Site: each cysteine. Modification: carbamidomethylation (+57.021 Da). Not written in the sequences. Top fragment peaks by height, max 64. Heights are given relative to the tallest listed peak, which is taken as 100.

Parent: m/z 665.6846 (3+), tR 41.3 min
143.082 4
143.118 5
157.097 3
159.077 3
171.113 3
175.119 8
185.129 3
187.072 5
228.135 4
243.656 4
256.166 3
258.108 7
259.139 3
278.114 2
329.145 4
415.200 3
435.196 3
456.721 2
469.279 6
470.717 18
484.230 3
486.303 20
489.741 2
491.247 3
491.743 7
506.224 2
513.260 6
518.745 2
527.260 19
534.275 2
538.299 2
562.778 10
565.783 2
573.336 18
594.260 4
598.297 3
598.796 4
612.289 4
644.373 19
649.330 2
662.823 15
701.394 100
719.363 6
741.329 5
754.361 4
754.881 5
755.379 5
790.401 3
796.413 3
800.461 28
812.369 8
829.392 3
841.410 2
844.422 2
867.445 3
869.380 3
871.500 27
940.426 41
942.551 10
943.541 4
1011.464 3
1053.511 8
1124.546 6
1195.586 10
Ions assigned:
y1 +R 175.119
y4 +PIT 486.303
y4++ 243.656
y5 +S 573.336
y6 +A 644.373
y7 +G 701.394
y8 +V 800.461
y9 +A 871.500
b2 +AD 187.072
b3 +A 258.108
b4 +A 329.145
b7 +AGH 594.260
b8 +F 741.329
b9 +A 812.369
b10 +Q 940.426
b10++ 470.717
b11 +I 1053.511
b11++ 527.260
b12 +A 1124.546
b12++ 562.778
b13 +A 1195.586
b13++ 598.297
b17++ 755.379
y2-NH3 259.139
y4-NH3 469.279
b11-NH3++ 518.745
a2 159.077
internal-AA 143.082
internal-AV-CO 143.118
internal-VG 157.097
internal-AV 171.113
internal-IA 185.129
internal-AVG 228.135
internal-IAA 256.166
internal-HFAQ 484.230
b13++ M+1 598.796
Best hit: ADAAAGHFAQIAAVGASPITR [99%]
PTMs: none
Molecular formula: C87H139N27O27
Bonds covered: 15 of 20
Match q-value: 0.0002
Source protein: Soluble lytic murein transglycosylase SdpA (sdpA, A0A0H3C7P1)
Protein's organism: Caulobacter vibrioides
Termini: one end was not made by the enzyme
Residues the ladder does not order: A1-D2, A5-H7, P18-T20

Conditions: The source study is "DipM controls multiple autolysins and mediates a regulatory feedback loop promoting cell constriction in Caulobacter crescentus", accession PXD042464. Material from Caulobacter vibrioides was analysed. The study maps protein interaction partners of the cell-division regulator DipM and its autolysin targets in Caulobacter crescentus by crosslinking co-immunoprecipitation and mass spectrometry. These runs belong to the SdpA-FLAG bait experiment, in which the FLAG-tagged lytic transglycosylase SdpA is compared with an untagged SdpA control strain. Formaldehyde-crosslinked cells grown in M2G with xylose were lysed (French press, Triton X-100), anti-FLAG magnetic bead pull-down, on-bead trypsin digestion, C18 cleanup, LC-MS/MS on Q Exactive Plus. Sample conditions: strain: NA1000 derivative; material: cells; extract: anti-FLAG co-immunoprecipitation after formaldehyde crosslinking. The enzyme used for digestion was trypsin. The instrument was Q Exactive Plus, and the fragmentation method was HCD.